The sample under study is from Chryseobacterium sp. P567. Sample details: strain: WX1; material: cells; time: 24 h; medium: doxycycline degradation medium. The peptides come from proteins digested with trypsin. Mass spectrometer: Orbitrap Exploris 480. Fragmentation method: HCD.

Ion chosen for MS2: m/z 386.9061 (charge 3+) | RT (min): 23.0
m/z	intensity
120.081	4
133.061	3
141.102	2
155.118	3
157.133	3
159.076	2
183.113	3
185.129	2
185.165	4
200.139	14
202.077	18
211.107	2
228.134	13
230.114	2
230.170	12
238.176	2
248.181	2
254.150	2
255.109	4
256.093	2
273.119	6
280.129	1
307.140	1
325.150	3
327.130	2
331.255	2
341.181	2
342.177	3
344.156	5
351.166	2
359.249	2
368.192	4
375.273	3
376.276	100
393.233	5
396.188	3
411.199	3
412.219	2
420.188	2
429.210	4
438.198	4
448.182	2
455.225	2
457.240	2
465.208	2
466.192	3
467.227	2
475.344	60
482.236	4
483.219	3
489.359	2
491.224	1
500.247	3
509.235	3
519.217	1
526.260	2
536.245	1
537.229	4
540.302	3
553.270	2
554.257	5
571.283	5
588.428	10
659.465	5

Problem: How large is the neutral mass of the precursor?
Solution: Neutral mass = 3 × (m/z − 1.00728) = 1157.696 Da.

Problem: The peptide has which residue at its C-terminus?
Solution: Lysine (K)

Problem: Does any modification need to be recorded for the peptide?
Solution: Yes. What should be reported: a TMT 6/10/11-plex tag on K9.

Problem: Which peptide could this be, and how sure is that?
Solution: NLNSAALVK(+229.16), confident, 99%

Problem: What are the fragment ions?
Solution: y1 = 376.276; y2 = 475.344; a2 = 200.139; b2 = 228.134; cleaved tag = 230.170; y3 = 588.428; int. NSA = 273.119; y4 = 659.465; b6 = 571.283; b6-NH3 = 554.257; int. NSAA = 344.156; int. NSA-H2O = 255.109; b4 = 429.210; b5-H2O = 482.236; b5 = 500.247; b5-NH3 = 483.219; b3 = 342.177; b3-NH3 = 325.150; int. AL-CO = 157.133; b4-H2O = 411.199; y2++ = 238.176; y1-NH3 = 359.249; int. AL = 185.129; int. SAA = 230.114; b2-NH3 = 211.107; b6-H2O = 553.270; int. SA = 159.076

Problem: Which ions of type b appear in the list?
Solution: b2, b3, b4, b5 and b6.

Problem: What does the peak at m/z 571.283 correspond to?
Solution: What appears at m/z 571.283 is b6, namely the first 6 residues (NLNSAA), charge 1+.

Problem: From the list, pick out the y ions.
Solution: y1, y2, y3 and y4.

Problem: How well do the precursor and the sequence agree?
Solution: The calculated value is m/z 386.9063, and the resulting error is -0.6 ppm.